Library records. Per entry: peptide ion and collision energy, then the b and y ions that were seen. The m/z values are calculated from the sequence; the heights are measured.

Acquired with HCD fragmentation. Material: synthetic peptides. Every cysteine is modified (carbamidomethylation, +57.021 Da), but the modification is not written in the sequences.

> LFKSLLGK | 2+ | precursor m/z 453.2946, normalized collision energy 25
147.11 6 y1
204.13 13 y2
261.16 22 b2
317.22 6 y3
323.22 16 y6^2
389.25 2 b3
396.75 39 y7^2
430.30 4 y4
476.29 2 b4
517.33 38 y5
589.37 4 b5
645.43 100 y6
702.45 8 b6
759.48 4 b7
792.50 35 y7

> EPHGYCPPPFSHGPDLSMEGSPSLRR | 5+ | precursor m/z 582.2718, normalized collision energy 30
175.12 13 y1
227.10 4 b2
358.21 14 y6^2
372.64 5 b6^2
386.72 14 y7^2
421.17 22 b7^2
451.25 10 y8^2
516.77 9 y9^2
546.94 14 y15^3
560.28 17 y10^2
575.95 16 y16^3
616.82 19 y11^2
624.97 12 y17^3
635.27 10 b11^2
657.32 90 y18^3
674.34 4 y12^2
689.67 100 y19^3
722.02 28 y20^3
722.86 14 y13^2
744.28 22 b6
751.38 60 y14^2
819.90 15 y15^2
863.42 26 y16^2
936.95 8 y17^2
985.48 12 y18^2

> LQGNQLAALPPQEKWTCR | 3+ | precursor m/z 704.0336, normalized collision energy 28
175.12 1 y1
242.15 23 b2
299.17 4 b3
335.15 1 y2
375.69 1 y5^2
413.21 7 b4
436.20 2 y3
504.24 1 y7^2
541.27 5 b5
552.77 5 y8^2
601.29 100 y9^2
622.28 4 y4
654.36 2 b6
657.83 11 y10^2
693.35 14 y11^2
725.39 2 b7
728.87 32 y12^2
750.37 3 y5
785.41 16 y13^2
796.43 4 b8
849.44 6 y14^2
879.41 3 y6
906.46 4 y15^2
909.52 4 b9
934.98 45 y16^2
999.00 2 y17^2
1007.47 2 y7
1104.53 10 y8
1201.58 36 y9
1314.66 2 y10
1385.70 2 y11
1456.74 2 y12

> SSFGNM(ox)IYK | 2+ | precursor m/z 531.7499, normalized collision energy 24
147.11 15 y1
175.07 28 b2
310.18 17 y2
322.14 3 b3
379.16 2 b4
423.26 4 y3
444.72 100 y7^2
488.23 14 y8^2
493.20 1 b5
570.30 3 y4
640.24 1 b6
684.34 13 y5
741.36 80 y6
753.32 3 b7
888.43 67 y7
916.39 3 b8
975.46 4 y8

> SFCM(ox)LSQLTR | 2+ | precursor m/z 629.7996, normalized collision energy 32
175.12 28 y1
235.11 17 b2
276.17 17 y2
389.25 18 y3
395.14 33 b3
512.75 18 y8^2
517.31 23 y4
604.34 92 y5
717.43 100 y6
864.46 46 y7
1024.49 40 y8

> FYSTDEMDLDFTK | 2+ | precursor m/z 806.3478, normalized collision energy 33
147.11 24 y1
248.16 29 y2
311.14 58 b2
395.23 40 y3
398.17 11 b3
510.26 46 y4
607.77 2 y10^2
623.34 43 y5
738.37 33 y6
869.41 35 y7
998.45 28 y8
1113.48 40 y9
1214.52 40 y10
1301.56 100 y11
1464.62 8 y12